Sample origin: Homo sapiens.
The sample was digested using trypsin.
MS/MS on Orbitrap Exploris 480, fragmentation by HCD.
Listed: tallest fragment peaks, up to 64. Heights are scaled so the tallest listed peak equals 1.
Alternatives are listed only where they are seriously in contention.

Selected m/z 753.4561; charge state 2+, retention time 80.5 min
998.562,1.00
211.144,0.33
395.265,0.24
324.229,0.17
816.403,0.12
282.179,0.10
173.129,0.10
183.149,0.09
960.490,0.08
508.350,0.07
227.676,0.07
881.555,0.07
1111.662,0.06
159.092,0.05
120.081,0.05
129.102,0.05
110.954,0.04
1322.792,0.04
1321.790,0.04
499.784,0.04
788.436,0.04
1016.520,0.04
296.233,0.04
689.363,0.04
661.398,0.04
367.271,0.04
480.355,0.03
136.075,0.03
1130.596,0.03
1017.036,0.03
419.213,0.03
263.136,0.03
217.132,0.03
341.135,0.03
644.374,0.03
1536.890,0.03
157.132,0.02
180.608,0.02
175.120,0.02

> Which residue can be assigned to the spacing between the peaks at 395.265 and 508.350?
The gap amounts to 113.085; the matching residue is leucine or isoleucine (L/I) at residue mass 113.084.

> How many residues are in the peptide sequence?
Residue count: 14.

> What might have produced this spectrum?
ALPLIPIVVEQTGR (almost certain)

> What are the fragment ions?
175.120 is y1 +R, 689.363 is y6, 788.436 is y7 +V, 998.562 is y9 +PI, 499.784 is y9++, 1111.662 is y10 +I, 1321.790 is y12 +PL, 661.398 is y12++, 282.179 is b3 +ALP, 395.265 is b4 +L, 508.350 is b5 +I, 157.132 is a2, 367.271 is a4, 480.355 is a5, 183.149 is int. LP-CO, 211.144 is int. LP, 324.229 is int. LPL, 1322.792 is y12 M+1

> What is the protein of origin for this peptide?
ATP-dependent Clp protease proteolytic subunit, mitochondrial (CLPP, Q16740), residues 55 to 68.

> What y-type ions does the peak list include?
y1, y6, y7, y9, y10 and y12.

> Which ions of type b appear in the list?
b3, b4 and b5.